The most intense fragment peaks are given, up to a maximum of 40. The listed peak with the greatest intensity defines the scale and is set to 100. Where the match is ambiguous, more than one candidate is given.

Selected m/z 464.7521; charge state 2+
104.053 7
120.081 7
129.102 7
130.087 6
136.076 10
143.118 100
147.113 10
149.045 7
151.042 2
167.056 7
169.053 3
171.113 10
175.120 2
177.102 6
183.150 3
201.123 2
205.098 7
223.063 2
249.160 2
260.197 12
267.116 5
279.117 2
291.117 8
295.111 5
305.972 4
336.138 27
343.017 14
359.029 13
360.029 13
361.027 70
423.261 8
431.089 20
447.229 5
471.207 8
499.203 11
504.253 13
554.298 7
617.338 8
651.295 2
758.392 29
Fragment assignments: y1 at 147.113, y2 at 260.197, y3 at 423.261, y4 at 554.298, y6 at 758.392, b2 at 171.113, y1-H2O at 129.102, y1-NH3 at 130.087, b6-H2O at 651.295, a2 at 143.118, int GF-CO at 177.102, int GF at 205.098, int MY-CO at 267.116, int FM at 279.117, int MY at 295.111, int GFM at 336.138, int GFMY at 499.203, M immonium at 104.053, F immonium at 120.081, Y immonium at 136.076
Candidates, best first:
1) GIGFMYIK (confident, 99%)
Mods: none | Precursor error: +0.9 ppm | Intensity explained: 57% | From protein: Cysteine desulfurase (iscS1, Q189U9) | Protein positions: 209-216 | Neutral mass: 927.490 Da | Order taken from the database: G1-I2, G3-F4

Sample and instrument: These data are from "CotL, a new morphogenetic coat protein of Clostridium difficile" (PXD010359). The sample material stems from Clostridioides difficile 630. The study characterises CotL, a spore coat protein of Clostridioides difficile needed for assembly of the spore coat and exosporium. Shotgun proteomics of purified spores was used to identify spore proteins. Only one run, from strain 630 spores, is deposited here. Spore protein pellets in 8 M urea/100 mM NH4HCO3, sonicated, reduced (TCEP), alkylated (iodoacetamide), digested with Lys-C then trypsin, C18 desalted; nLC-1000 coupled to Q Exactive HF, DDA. Experimental condition: strain: 630; material: spores; extract: total spore proteins, urea 8 M. The proteins were cleaved with trypsin. Which instrument and fragmentation? Q Exactive HF and HCD.